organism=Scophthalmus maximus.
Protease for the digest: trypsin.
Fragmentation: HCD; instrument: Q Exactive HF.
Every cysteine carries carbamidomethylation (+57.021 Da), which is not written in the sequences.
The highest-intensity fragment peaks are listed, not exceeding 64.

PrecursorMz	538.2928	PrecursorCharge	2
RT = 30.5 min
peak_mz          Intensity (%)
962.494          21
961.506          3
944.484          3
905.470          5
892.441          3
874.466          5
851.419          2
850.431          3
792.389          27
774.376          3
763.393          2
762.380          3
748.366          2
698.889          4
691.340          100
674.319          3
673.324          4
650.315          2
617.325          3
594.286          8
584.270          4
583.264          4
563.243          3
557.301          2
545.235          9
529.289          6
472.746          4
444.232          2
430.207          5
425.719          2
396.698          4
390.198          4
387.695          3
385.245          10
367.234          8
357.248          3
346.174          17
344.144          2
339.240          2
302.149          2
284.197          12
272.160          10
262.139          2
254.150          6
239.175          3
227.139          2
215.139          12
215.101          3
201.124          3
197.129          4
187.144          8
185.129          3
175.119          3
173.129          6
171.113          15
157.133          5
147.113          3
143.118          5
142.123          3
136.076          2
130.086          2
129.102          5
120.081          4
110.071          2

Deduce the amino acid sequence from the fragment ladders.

With m/z 538.2928 and charge 2+, the precursor has a neutral mass of 1074.571 Da.

The y-ion series, read from the C-terminus, with a start of 19.018 (water plus a proton):
y1 147.113: +128.095 = K
y2 262.139: +115.026 = D
y3 390.198: +128.059 = Q
y5 594.286: +204.088 = a gap (could be F + G, in either order)
y6 691.340: +97.054 = P
y7 792.389: +101.049 = T
y8 905.470: +113.081 = L/I
y9 962.494: +57.024 = G
Taking the last y ion from MH+ leaves 113.08 = L/I

b ions read from the N-terminal end; the starting point is a proton (1.007):
b2 171.113: +170.106 = a gap (could be A + V, or G + L/I, in either order)
b3 284.197: +113.084 = L/I
b4 385.245: +101.048 = T

Putting the steps together: LGLTP<gap 204.088>QDK. This is not a full sequence. L = Leu or Ile.

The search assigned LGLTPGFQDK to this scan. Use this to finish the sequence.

The gap of 204.088 is GF, calculated 204.090.
Calculated mass 1074.571 Da; observed 1074.571 Da.

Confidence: confident
Annotated peaks:
  120.08 F immonium
  129.10 y1-H2O
  130.09 y1-NH3
  143.12 a2
  147.11 y1
  171.11 b2
  187.14 int(LT-CO)
  197.13 int(LT-H2O)
  215.14 int(LT)
  254.15 int(GLT-H2O)
  262.14 y2
  272.16 int(GLT)
  284.20 b3
  302.15 int(PGF)
  346.17 y6++
  357.25 a4
  367.23 b4-H2O
  385.25 b4
  387.70 y7-H2O++
  390.20 y3
  396.70 y7++
  430.21 int(PGFQ)
  444.23 y8-H2O++
  472.75 y9-H2O++
  529.29 prec-H2O++
  545.24 int(PGFQD)
  594.29 y5
  673.32 y6-H2O
  674.32 y6-NH3
  691.34 y6
  774.38 y7-H2O
  792.39 y7
  905.47 y8
  944.48 y9-H2O
  962.49 y9